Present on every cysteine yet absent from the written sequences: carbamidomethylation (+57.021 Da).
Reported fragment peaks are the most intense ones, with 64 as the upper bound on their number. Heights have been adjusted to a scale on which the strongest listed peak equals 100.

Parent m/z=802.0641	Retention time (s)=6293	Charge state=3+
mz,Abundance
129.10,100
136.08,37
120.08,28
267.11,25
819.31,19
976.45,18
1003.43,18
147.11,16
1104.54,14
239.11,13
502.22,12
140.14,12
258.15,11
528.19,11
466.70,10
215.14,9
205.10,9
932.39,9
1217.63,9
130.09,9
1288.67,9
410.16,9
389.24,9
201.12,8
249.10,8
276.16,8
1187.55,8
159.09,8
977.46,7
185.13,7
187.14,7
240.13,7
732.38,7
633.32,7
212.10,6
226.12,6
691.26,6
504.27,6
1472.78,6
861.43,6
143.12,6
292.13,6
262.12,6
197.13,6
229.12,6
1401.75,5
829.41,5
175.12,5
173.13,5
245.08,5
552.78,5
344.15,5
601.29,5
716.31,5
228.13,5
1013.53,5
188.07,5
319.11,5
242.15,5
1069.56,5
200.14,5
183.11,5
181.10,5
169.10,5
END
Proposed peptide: HETCYQIALAIKDEVEDLEK, probability 99%
Calculated mass: 2403.1628 Da
Bond coverage: 17 of 19
Neutral mass: 2403.170 Da
Peaks accounted for: 129.10 y1-H2O, 130.09 y1-NH3, 136.08 Imm-Y, 147.11 y1, 185.13 internal-IA, 201.12 internal-EV-CO, 229.12 internal-EV, 239.11 a2, 242.15 internal-QI, 245.08 internal-DE, 249.10 b2-H2O, 258.15 y2-H2O, 267.11 b2, 276.16 y2, 292.13 internal-YQ, 344.15 internal-DEV, 389.24 y3, 410.16 b6^2, 466.70 b7^2, 502.22 b8^2, 504.27 y4, 528.19 b4, 552.78 y9^2, 633.32 y5, 691.26 b5, 732.38 y6, 819.31 b6, 861.43 y7, 932.39 b7, 976.45 y8, 1003.43 b8, 1104.54 y9, 1187.55 b10, 1217.63 y10, 1288.67 y11, 1401.75 y12, 1472.78 y13

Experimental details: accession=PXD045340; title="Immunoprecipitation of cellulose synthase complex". Sample organism: Arabidopsis thaliana. Sample details: material: seedlings; genotype: expressing LTi6b-GFP; treatment: control bait LTi6b-GFP; time: 10 days old; extract: GFP-Trap immunoprecipitation, on-bead trypsin digest. The digestion used trypsin. How were the spectra acquired? On Q Exactive, using HCD.